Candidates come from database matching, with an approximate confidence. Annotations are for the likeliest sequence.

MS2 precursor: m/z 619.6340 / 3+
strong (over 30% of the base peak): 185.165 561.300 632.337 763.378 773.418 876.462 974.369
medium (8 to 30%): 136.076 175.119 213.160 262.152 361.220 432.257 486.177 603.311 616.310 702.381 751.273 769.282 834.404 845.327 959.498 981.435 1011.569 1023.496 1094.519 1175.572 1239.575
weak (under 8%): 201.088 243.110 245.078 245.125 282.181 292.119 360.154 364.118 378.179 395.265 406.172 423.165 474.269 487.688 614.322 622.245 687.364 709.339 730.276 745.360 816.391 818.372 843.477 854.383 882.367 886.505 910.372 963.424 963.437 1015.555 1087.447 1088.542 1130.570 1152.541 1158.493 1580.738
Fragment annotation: y1 (175.119); y2 (262.152); y3 (361.220); y4 (432.257); y5 (561.300); y6 (632.337); y7 (763.378); y8 (876.462); y9 (1023.496); y10 (1152.541); y11 (1239.575); b2 (213.160); b9 (834.404); b10 (981.435); b11 (1094.519); y2-NH3 (245.125); y6-H2O (614.322); y7-H2O (745.360); y9-CH4SO (959.498); y10-CH4SO (1088.542); y11-CH4SO (1175.572); y16-CH4SO (1580.738); b9-H2O (816.391); b10-H2O (963.424); a2 (185.165); internal AE (201.088); internal GGGA (243.110); internal SEM(+15.99) (364.118); imm(Y) (136.076)
Top hit: VIYGGGASEM(+15.99)LMAEAVSR
Estimated confidence: secure
Chemical formula: C78H129N21O27S2
Calculated monoisotopic mass: 1855.8808 Da
Mass error: -0.3 ppm
Share of listed intensity explained: 64%
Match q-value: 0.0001

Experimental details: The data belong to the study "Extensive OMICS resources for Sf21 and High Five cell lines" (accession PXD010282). Species in the dataset: Spodoptera frugiperda and Trichoplusia ni. Experimental condition: strain: High Five; material: cells; extract: tryptic peptides, high pH reversed-phase prefractionated; method: MaxQuant Andromeda peak list, HCD FTMS. The digesting enzyme was trypsin. Fragment peaks have been charge-reduced to 1+ wherever their charge could be determined.